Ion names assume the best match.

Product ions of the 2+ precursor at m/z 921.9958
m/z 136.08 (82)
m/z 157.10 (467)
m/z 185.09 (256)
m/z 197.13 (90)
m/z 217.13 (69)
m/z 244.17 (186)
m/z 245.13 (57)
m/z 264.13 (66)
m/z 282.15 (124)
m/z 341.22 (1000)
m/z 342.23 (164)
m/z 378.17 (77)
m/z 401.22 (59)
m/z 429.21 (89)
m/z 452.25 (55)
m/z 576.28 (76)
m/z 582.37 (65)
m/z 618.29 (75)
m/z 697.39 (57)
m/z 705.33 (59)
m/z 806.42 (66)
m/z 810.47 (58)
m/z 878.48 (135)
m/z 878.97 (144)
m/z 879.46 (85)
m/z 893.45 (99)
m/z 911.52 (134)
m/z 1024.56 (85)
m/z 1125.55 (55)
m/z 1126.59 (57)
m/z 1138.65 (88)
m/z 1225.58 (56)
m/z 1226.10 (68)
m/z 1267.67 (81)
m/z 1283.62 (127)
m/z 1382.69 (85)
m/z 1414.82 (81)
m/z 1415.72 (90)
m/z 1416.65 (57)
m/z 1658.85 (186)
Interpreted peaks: y2 244.17 | y3 341.22 | y5 582.37 | y6 697.39 | y7 810.47 | y8 911.52 | y10 1138.65 | y15^2 878.48 | b2 185.09 | b3 282.15 | b4 429.21 | b5 576.28 | b6 705.33 | y4-NH3 452.25 | b3-H2O 264.13 | a2 157.10
Peptide candidates: {"SPPFFENLTLDLQPPK": 0.99}
Formula: C87H131N19O25
Theoretical neutral mass: 1841.9564 Da
Backbone bonds with an ion: 12 of 15
From protein: Cytoplasmic aconitate hydratase (ACO1, P21399)
Order not shown by the fragments: N7-L8, L12-Q13, P15-K16

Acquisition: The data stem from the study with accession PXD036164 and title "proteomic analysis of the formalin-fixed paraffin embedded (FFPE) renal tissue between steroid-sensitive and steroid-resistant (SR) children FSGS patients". organism=Homo sapiens. Recorded for this sample: material: kidney biopsy, formalin-fixed paraffin-embedded; clinical group: focal segmental glomerulosclerosis (children). The digesting enzyme was trypsin. Recorded with HCD fragmentation (instrument: Q Exactive HF).